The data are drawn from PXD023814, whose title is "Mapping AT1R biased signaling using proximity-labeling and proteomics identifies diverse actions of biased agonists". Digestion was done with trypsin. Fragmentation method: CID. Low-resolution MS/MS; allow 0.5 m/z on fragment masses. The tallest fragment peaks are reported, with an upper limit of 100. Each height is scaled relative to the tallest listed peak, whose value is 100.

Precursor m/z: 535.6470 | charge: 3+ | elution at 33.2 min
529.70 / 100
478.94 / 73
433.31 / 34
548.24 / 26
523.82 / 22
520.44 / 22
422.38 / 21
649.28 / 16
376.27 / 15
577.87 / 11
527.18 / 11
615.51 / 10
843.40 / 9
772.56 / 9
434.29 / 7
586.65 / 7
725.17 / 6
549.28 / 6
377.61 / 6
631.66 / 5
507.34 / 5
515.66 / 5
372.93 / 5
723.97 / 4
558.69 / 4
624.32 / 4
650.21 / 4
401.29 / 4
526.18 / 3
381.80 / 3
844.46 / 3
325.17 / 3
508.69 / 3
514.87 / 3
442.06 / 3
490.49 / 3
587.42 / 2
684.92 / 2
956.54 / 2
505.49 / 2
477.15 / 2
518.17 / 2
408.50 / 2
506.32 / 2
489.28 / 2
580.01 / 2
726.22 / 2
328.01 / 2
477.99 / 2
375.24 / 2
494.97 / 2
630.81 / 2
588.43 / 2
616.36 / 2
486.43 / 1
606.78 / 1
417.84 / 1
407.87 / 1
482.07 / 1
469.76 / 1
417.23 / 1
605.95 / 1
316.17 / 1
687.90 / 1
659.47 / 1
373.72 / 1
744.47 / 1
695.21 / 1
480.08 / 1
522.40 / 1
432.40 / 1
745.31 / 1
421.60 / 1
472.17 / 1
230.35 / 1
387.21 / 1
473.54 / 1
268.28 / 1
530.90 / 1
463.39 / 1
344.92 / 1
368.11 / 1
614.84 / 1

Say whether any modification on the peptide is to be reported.
Modified: yes (a TMT 6/10/11-plex tag on the N-terminus and a TMT 6/10/11-plex tag on K11).

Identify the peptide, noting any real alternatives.
  [+229.1629]-ENISVALTDGK[+229.1629] (0.99)

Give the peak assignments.
325.17: y4^2+; 376.27: y1; 381.80: y5^2+; 422.38: b6^2+; 433.31: y2; 434.29: y2 isotope; 478.94: b7^2+; 520.44: b8-H2O^2+; 548.24: y3; 549.28: y3 isotope; 577.87: b9-H2O^2+; 615.51: b10^2+; 649.28: y4; 650.21: y4 isotope; 772.56: b5; 843.40: b6; 844.46: b6 isotope; 956.54: b7

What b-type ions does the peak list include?
b5, b6, b7 and b10.

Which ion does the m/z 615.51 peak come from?
m/z 615.51: b10^2+, the first 10 residues (ENISVALTDG), charge 2+.

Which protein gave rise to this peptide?
BMP-2-inducible protein kinase (BMP2K, Q9NSY1), residues 1043 to 1053.